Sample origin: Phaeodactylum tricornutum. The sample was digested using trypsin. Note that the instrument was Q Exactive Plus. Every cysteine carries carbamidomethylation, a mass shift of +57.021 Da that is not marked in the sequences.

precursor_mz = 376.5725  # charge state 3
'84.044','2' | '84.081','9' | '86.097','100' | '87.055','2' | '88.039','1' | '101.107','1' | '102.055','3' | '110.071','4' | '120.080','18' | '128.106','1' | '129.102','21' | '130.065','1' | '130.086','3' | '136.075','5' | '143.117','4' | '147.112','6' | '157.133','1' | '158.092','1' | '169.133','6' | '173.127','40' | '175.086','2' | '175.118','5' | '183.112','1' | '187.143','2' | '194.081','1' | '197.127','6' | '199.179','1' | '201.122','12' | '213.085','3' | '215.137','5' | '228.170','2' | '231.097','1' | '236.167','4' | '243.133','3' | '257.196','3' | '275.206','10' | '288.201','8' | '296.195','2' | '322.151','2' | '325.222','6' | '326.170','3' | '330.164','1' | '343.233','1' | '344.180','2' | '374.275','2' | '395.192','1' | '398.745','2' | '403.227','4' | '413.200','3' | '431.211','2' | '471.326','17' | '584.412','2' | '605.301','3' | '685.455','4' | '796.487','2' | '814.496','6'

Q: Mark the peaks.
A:
147.112	y1 +K
275.206	y2 +K
374.275	y3 +V
471.326	y4 +P
236.167	y4^2
584.412	y5 +L
685.455	y6 +T
343.233	y6^2
814.496	y7 +E
201.122	b2 +IS
129.102	y1-18
130.086	y1-17
257.196	y2-18
796.487	y7-18
398.745	y7-18^2
183.112	b2-18
296.195	b3-18
173.127	a2
169.133	internal PV-28
187.143	internal TL-28
197.127	internal PV
213.085	internal ET-18
215.137	internal TL
228.170	internal VK
231.097	internal ET
243.133	internal IE
325.222	internal PVK
326.170	internal IET-18
330.164	internal SIE
344.180	internal IET
431.211	internal SIET
84.044	E-18 immonium
84.081	K-17 immonium
86.097	L/I immonium
101.107	K immonium
102.055	E immonium

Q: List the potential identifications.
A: ISIETLPVKK
Certainty: 99%

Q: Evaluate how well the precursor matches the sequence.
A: A theoretical m/z of 376.5727 puts the error at -0.4 ppm.

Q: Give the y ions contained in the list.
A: y1, y2, y3, y4, y5, y6 and y7.